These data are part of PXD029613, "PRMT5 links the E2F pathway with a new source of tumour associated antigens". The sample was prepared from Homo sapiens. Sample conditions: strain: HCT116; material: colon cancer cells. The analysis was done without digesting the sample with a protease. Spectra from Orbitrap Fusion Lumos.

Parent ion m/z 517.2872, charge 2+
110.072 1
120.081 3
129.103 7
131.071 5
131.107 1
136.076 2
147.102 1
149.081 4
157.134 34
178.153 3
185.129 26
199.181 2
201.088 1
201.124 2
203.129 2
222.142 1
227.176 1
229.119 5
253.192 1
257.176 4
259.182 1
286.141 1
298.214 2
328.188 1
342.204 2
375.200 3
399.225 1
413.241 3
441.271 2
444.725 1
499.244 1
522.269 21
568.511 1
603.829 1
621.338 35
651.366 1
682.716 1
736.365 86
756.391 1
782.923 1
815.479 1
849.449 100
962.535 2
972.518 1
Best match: ALLDVFREA - high
Mods: none | Theoretical neutral mass: 1032.5604 Da | Error: -0.5 ppm | Share of listed intensity explained: 88% | Bond coverage: 7 of 8 | Protein's organism: Homo sapiens | Neutral mass: 1032.560 Da
Ion assignments:
y7 849.449
y6 736.365
y5 621.338
a2 157.134
b2 185.129
y4 522.269
internal LD 229.119
y3 375.200
b4 413.241
F immonium 120.081
y8 962.535
b3 298.214
internal LL-CO 199.181
internal LD-CO 201.124
internal LLDV 441.271
internal LLD 342.204
b7 815.479
internal LDV 328.188
internal LL 227.176
y2-H2O 201.088